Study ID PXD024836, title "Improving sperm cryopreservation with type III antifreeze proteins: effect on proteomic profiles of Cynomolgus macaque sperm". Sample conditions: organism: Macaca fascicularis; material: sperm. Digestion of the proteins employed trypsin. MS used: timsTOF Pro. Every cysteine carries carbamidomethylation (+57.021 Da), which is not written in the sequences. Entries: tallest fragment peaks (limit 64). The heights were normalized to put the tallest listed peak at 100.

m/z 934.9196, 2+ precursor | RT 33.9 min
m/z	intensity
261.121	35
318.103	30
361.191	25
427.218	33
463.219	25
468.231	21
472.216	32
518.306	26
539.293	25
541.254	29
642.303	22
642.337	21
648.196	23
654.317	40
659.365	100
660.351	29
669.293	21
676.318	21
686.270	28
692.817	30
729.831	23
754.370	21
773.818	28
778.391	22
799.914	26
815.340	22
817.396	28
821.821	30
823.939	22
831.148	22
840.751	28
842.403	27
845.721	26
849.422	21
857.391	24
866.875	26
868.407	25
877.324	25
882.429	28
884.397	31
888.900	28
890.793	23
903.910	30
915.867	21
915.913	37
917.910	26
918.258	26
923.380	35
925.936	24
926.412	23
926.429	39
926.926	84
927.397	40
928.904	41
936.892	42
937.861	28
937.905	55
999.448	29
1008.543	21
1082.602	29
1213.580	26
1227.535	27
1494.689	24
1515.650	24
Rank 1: TPVENTMVDQTDYSIR
Posterior probability: 45%
Alternatives: -
Fragment ions: 926.926: prec-NH3++ iso1 | 926.429: prec-NH3++ | 427.218: b(4) | 541.254: b(5) | 882.429: y(7) | 925.936: prec-H2O++ | 642.303: b(6) | 754.370: y(6)